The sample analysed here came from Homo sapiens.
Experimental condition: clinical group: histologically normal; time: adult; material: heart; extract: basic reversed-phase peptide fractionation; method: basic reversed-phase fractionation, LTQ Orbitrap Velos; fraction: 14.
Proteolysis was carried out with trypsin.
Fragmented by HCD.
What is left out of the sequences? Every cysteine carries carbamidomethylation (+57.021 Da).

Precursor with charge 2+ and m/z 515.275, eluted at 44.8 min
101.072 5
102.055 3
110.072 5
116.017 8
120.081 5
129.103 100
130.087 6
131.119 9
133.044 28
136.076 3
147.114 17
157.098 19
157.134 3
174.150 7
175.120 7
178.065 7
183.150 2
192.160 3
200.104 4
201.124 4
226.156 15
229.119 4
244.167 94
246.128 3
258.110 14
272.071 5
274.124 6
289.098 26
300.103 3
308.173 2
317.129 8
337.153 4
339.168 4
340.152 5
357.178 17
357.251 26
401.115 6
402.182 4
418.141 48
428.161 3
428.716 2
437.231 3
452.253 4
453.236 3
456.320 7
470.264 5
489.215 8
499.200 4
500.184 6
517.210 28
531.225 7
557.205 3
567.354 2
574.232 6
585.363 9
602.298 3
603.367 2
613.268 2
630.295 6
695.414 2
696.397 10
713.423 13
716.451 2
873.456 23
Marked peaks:
147.11: y_1 +K
244.17: y_2 +P
357.25: y_3 +L
456.32: y_4 +V
585.36: y_5 +E
713.42: y_6 +Q
873.46: y_7 +C
437.23: y_7++
157.10: b_1 +(carb)-I
317.13: b_2 +C
574.23: b_4 +QE
130.09: y_1-NH3
226.16: y_2-H2O
567.35: y_5-H2O
695.41: y_6-H2O
696.40: y_6-NH3
428.72: y_7-NH3++
428.16: b_3-NH3
557.21: b_4-NH3
129.10: a_1
201.12: int. EV-CO
229.12: int. EV
258.11: int. QE
289.10: int. CQ
339.17: int. QEV-H2O
357.18: int. QEV
418.14: int. CQE
470.26: int. QEVL
517.21: int. CQEV
101.07: immonium Q
102.06: immonium E
133.04: immonium C(cam)
First choice: (carb)-ICQEVLPK, secure, 99%
Modified residues: carbamylation on the N-terminus | Elemental formula: C44H76N12O14S | From protein: Protein NipSnap homolog 2 (NIPSNAP2, O75323) | Order taken from the database: none